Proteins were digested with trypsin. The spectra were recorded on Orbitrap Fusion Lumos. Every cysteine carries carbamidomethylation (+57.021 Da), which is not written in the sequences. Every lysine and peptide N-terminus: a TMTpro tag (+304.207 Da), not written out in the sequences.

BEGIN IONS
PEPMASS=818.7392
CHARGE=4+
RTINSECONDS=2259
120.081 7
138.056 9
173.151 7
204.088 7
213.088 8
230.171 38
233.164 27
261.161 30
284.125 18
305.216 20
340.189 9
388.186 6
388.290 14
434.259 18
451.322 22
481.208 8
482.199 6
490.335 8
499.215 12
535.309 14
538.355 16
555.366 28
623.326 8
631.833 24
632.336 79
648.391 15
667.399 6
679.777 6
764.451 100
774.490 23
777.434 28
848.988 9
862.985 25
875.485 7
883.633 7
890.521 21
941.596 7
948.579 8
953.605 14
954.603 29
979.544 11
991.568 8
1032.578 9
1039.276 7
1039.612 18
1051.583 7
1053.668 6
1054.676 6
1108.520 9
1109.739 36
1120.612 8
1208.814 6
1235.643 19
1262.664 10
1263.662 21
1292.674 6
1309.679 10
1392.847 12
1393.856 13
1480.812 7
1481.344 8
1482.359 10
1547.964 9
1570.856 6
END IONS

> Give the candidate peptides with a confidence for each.
  ETIELTEDGKPLEVPEKK - firm

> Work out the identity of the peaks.
y1 451.322 | y2 883.633 | y4^2+ 555.366 | y8 1547.964 | y8^2+ 774.490 | y10^3+ 679.777 | b1 434.259 | b2 535.309 | b3 648.391 | b4 777.434 | b5 890.521 | b6 991.568 | b7 1120.612 | b8 1235.643 | b9 1292.674 | b10^2+ 862.985 | b13^2+ 1032.578 | internal PLE 340.189 | cleaved tag 305.216

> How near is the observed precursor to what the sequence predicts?
The calculated m/z is 818.7340, so the error is +6.3 ppm.

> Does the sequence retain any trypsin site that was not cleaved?
missed=1; after K17.

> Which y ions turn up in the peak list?
y1, y2, y4, y8 and y10.